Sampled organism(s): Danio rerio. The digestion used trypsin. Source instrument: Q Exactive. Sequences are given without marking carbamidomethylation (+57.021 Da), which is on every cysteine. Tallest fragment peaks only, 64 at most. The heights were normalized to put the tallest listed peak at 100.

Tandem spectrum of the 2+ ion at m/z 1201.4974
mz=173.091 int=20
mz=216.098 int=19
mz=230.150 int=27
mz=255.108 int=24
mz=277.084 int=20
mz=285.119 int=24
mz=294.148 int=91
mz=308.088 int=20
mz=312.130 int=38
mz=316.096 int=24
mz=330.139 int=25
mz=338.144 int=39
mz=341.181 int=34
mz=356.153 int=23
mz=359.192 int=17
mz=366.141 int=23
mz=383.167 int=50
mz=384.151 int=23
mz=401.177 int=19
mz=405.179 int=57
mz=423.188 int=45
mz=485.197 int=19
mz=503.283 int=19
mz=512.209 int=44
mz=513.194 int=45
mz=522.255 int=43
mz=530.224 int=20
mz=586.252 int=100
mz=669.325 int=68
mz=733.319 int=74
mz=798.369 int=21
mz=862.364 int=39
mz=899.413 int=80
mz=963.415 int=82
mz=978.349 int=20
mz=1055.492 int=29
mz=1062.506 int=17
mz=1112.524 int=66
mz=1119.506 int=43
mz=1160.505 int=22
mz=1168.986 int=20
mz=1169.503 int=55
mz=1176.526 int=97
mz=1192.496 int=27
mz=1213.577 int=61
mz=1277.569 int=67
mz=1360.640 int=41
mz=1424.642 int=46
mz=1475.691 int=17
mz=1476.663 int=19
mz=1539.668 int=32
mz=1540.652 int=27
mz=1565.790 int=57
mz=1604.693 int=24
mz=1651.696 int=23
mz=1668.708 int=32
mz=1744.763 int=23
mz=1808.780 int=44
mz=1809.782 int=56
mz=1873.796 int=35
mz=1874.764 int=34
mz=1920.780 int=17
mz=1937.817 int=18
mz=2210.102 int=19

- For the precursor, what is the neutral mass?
  2400.980 Da, from (m/z − 1.00728) × 2.

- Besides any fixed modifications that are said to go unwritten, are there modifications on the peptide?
  The answer is yes: oxidation on M8 and oxidation on M21.

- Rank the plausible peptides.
  GGNTAEGM[Oxidation]EDFTGGVTEFYEM[Oxidation]K [0.99]

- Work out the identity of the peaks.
  173.091 int(TA); 216.098 int(NT); 230.150 y2-CH4SO; 277.084 int(M[Oxidation]E); 294.148 y2; 312.130 b4-H2O; 330.139 b4; 359.192 y3-CH4SO; 383.167 b5-H2O; 384.151 b5-NH3; 401.177 b5; 405.179 y3-H2O; 423.188 y3; 512.209 b6-H2O; 513.194 b6-NH3; 522.255 y4-CH4SO; 530.224 b6; 586.252 y4; 669.325 y5-CH4SO; 733.319 y5; 798.369 y6-CH4SO; 862.364 y6; 899.413 y7-CH4SO; 963.415 y7; 978.349 b10; 1112.524 y10-CH4SO; 1119.506 y9; 1176.526 y10; 1192.496 precursor-H2O++; 1213.577 y11-CH4SO; 1277.569 y11; 1360.640 y12-CH4SO; 1424.642 y12; 1539.668 y13; 1651.696 y14-NH3; 1668.708 y14; 1937.817 y17-CH4SO